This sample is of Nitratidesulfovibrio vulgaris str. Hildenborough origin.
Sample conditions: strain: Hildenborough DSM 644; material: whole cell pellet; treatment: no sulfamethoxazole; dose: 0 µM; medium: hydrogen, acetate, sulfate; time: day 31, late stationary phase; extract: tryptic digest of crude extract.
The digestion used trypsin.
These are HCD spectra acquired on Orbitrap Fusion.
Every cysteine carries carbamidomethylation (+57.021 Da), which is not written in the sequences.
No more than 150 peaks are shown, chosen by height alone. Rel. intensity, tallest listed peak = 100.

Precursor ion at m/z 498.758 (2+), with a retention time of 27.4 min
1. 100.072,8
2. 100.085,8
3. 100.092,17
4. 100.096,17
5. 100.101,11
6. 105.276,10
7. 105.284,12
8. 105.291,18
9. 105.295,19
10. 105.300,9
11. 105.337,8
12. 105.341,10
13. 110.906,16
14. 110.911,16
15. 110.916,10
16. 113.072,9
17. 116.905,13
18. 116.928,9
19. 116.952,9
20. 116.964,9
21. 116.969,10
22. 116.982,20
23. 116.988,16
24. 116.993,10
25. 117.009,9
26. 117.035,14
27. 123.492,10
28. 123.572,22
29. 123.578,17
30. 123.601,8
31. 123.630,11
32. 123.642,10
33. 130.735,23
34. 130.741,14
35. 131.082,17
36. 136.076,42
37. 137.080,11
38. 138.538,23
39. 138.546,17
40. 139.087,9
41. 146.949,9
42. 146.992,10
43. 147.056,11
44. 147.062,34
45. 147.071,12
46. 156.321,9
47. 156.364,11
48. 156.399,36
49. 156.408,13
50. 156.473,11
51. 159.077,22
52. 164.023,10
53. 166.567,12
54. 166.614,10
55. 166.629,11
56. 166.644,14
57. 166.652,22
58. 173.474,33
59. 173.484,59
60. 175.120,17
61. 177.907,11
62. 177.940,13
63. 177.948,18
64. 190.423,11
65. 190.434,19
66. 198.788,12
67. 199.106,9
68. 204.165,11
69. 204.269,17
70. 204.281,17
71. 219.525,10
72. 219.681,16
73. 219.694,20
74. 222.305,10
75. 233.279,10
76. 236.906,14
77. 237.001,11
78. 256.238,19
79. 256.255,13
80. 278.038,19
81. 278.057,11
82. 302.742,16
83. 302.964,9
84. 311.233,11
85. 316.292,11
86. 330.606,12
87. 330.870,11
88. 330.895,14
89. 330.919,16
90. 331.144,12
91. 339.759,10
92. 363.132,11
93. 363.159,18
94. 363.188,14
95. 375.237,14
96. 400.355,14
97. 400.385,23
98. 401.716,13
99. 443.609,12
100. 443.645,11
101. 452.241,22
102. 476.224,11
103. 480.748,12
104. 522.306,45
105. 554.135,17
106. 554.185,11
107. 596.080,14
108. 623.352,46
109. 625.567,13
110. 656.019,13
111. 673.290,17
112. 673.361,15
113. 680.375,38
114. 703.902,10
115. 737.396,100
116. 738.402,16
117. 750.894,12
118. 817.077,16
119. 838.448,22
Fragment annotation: y1 +R at 175.120, y3 +TV at 375.237, y4 +F at 522.306, y5 +T at 623.352, y6 +G at 680.375, y7 +G at 737.396, y8 +T at 838.448, b2 +GT at 159.077, a2 at 131.082, y7 M+1 at 738.402
Matches:
- GTTGGTFTVR - very high
Explained intensity: 18%
Bonds covered: 7 of 9
Species: Nitratidesulfovibrio vulgaris
Precursor neutral mass: 995.501 Da
Order not shown by the fragments: G1-T2, T8-V9